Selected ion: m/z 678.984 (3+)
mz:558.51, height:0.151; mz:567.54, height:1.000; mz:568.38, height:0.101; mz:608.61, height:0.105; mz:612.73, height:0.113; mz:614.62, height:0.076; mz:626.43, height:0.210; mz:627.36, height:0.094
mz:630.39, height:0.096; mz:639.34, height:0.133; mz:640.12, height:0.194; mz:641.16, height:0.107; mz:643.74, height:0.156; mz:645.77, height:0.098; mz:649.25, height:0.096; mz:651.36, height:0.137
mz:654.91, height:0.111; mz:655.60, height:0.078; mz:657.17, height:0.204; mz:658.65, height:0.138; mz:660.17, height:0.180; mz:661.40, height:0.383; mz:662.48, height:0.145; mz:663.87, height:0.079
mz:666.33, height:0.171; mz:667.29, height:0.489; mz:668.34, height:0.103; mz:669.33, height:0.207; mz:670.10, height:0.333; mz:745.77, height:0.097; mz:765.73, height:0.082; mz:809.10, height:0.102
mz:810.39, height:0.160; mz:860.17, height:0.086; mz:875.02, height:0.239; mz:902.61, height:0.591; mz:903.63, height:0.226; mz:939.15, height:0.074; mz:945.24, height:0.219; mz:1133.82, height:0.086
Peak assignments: 567.54 = y11 2+, 745.77 = y14 2+ +EKV, 810.39 = y15 2+ +E, 939.15 = y17 2+ +EE, 902.61 = b8, 860.17 = b16 2+, 945.24 = b18 2+ +AV, 657.17 = b6-H2O, 903.63 = b8 M+1
Possible peptides:
* SAEEEEKVPGSSEETEAVK, highly likely, 90%
Modified residues: none; Monoisotopic mass: 2033.9277 Da; Explained intensity: 36%; Bond coverage: 6 of 18; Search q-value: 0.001; Neutral mass: 2033.930 Da

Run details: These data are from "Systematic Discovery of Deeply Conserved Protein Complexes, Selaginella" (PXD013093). The biological source of the sample is Selaginella moellendorffii. Recorded for this sample: run type: fraction series; material: green tissue; extract: native protein extract, size exclusion chromatography; fraction: SEC fraction 04. Enzyme used for proteolysis: trypsin. The experiment used Orbitrap Fusion Lumos as its mass spectrometer. Low-resolution MS/MS; allow 0.5 m/z on fragment masses.